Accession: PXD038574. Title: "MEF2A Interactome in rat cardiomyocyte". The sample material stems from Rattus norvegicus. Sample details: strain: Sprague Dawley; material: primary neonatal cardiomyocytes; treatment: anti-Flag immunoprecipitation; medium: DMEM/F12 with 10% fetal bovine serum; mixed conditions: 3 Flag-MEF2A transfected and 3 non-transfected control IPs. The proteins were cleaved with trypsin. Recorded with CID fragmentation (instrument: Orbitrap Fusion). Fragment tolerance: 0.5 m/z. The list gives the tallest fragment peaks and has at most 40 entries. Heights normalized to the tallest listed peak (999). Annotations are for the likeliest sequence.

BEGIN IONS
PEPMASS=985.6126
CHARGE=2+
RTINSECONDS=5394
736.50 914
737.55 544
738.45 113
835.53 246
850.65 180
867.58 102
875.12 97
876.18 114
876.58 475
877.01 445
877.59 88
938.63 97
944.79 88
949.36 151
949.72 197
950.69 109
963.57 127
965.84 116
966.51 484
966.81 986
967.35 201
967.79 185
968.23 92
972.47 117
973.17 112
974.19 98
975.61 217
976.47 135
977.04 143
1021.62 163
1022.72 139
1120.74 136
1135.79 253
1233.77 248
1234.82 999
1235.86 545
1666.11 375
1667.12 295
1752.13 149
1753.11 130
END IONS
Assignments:
736.50: y4
835.53: y5
850.65: b2
949.72: b3
950.69: b3 M+1
1021.62: y6
1120.74: y7
1135.79: b4
1233.77: y8
1234.82: b5
1235.86: b5 M+1
Top candidate: (+304.21)-K(+304.21)LVWVPSTK(+304.21)
Match confidence: very strong
Also possible: nothing close
PTMs: an iTRAQ 8-plex tag on the N-terminus, an iTRAQ 8-plex tag on K1 and an iTRAQ 8-plex tag on K9 | Precursor mass error: -19.6 ppm | Organism: Rattus norvegicus | Measured neutral mass: 1969.211 Da | Residues the ladder does not order: P6-K9